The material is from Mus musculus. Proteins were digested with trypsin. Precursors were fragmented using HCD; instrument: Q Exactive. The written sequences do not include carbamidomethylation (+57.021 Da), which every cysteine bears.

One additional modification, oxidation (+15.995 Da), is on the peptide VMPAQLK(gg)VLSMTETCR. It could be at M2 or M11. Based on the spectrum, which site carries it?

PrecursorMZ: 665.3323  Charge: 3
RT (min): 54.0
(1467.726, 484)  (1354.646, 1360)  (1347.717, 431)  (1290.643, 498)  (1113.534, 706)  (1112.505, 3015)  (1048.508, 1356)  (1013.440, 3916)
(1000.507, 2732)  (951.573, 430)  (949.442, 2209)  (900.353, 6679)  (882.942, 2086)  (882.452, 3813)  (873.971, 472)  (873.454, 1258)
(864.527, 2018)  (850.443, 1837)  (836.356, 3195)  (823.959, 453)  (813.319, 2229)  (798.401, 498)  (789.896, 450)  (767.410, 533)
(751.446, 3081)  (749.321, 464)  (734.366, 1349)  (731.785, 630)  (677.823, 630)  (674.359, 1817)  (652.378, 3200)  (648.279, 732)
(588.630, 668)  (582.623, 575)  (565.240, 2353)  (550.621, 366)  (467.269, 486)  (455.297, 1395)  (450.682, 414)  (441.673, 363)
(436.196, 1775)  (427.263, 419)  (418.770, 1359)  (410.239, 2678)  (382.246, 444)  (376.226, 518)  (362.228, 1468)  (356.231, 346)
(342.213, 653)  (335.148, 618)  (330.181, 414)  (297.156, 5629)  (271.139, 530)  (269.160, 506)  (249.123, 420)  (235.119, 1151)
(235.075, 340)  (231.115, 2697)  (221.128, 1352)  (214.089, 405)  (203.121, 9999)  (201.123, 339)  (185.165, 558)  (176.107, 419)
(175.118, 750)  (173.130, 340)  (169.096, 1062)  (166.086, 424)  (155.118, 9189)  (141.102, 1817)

The modification is assigned to M11: VMPAQLK(gg)VLSM(ox)TETCR. Ion(s) y14++ at 882.452, y7 at 900.353 and y8 at 1013.440: match for M11, no match for M2.

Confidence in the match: 99%
Peak annotations: y1 at 175.118; y2 at 335.148; y3 at 436.196; y4 at 565.240; y6 at 813.319; y7 at 900.353; y7++ at 450.682; y8 at 1013.440; y9 at 1112.505; y10 at 1354.646; y10++ at 677.823; y11 at 1467.726; y11++ at 734.366; y12++ at 798.401; y14++ at 882.452; y14+++ at 588.630; b2 at 231.115; y5-H2O at 648.279; y6-CH4SO at 749.321; y7-CH4SO at 836.356; y7-H2O++ at 441.673; y8-CH4SO at 949.442; y9-CH4SO at 1048.508; y10-CH4SO at 1290.643; y14-CH4SO++ at 850.443; a2 at 203.121; int(PA-CO) at 141.102; int(PA) at 169.096; int(LS-CO) at 173.130; int(LS) at 201.123; int(SM(ox)) at 235.075; int(PAQ) at 297.156; int(K(gg)V) at 342.213; int(LK(gg)) at 356.231; int(PAQL) at 410.239; int(LK(gg)V) at 455.297; int(PAQLK(gg)) at 652.378; int(PAQLK(gg)V) at 751.446